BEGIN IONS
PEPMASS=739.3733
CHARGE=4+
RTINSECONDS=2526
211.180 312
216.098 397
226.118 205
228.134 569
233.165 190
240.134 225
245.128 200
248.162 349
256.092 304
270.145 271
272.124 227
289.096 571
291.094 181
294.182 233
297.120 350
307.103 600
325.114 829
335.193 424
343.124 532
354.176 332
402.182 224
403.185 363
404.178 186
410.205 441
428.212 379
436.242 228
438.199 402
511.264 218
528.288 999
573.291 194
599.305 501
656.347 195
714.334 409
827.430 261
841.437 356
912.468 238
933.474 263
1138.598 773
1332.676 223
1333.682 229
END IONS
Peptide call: EGSSIINTTSVNAYK(cam)GHPTLIDYTSTK [0.30]; or EGSSIINTTSVNAYKGH(cam)PTLIDYTSTK [0.05]
Assigned peaks (best match):
  1138.598 y10
  343.124 b4-H2O
  599.305 y5
  335.193 y3
  714.334 y6
  248.162 y2
  256.092 b3-H2O
  933.474 y16^2
  1333.682 y12 M+1
  436.242 y4
  1332.676 y12
  404.178 internal NTTS

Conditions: Digestion protease: trypsin. The experiment used HCD for fragmentation.